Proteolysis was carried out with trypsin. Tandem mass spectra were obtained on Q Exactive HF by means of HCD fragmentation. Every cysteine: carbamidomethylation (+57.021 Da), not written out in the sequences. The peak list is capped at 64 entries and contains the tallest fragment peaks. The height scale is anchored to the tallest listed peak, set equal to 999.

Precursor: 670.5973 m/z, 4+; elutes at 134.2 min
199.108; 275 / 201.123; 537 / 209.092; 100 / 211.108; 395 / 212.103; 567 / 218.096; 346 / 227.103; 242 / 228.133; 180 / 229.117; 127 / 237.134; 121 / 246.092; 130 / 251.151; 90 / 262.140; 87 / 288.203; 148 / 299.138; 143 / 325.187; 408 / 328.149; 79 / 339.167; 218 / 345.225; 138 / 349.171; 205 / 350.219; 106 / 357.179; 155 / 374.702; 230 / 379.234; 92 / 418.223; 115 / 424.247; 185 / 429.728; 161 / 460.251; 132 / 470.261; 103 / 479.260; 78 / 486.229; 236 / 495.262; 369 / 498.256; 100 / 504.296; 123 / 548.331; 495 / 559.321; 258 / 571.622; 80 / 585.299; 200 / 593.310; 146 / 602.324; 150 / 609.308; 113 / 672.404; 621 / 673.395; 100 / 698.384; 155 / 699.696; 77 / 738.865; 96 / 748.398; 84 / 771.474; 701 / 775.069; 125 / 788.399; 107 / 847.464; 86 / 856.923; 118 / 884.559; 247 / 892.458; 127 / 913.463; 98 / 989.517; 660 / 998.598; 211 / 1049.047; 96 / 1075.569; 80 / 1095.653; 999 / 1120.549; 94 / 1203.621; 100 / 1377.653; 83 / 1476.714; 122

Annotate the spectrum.
y2 +DK (262.14); y3 +S (349.17); y4 +H (486.23); y5 +V (585.30); y6 +I (698.38); y7 2+ +H (418.22); y8 +G (892.46); y9 +P (989.52); y9 2+ (495.26); y10 +M (1120.55); y12 +EQ (1377.65); y13 +V (1476.71); y13 2+ (738.87); y14 2+ +V (788.40); y15 2+ +H (856.92); y15 3+ (571.62); y16 2+ +I (913.46); y16 3+ (609.31); y19 2+ +TGI (1049.05); y19 3+ (699.70); y21 3+ +PE (775.07); b2 +EV (229.12); b3 +Q (357.18); b11 (1203.62); b11 2+ (602.32); b2-H2O (211.11); b3-H2O (339.17); b11-H2O 2+ (593.31); a2 (201.12); int. VQP (325.19); int. PET (328.15); int. IHV (350.22); int. PETGI (498.26)

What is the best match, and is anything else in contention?
* EVQPETGIIHVVEQMPGHIVHSDK	firm, 99%